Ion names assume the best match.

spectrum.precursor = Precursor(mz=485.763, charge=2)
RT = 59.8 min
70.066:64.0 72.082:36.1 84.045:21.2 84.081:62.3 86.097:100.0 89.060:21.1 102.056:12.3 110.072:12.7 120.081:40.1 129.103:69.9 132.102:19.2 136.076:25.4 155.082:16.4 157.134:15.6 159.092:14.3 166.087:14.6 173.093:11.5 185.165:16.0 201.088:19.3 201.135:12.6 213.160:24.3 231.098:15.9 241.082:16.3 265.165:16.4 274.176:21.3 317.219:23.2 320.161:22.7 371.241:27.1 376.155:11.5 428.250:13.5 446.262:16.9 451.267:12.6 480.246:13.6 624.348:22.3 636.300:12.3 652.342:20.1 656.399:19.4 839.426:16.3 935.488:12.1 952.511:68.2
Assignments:
m/z 70.066: imm(P)
m/z 84.045: imm(E-H2O)
m/z 84.081: imm(K-NH3)
m/z 86.097: imm(L/I)
m/z 102.056: imm(E)
m/z 132.102: y1
m/z 241.082: b2-NH3
m/z 317.219: y3
m/z 428.250: y4-H2O
m/z 446.262: y4
m/z 636.300: b6-H2O
m/z 656.399: y6
m/z 839.426: b8
First choice: QEGPLEGKI (prob. 0.99)
Molecular formula: C42H71N11O15 | Calculated monoisotopic mass: 969.5131 Da | Explained intensity: 39% | Bond coverage: 4 of 8 | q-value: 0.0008 | Organism: Homo sapiens | Precursor neutral mass: 969.511 Da | Stretches of unproven order: Q1-G3, P4-L5, G7-K8

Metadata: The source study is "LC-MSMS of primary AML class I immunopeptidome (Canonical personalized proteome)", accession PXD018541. Organism of origin: Homo sapiens. Prep note: protease digestion skipped. The measurements were made on Q Exactive HF.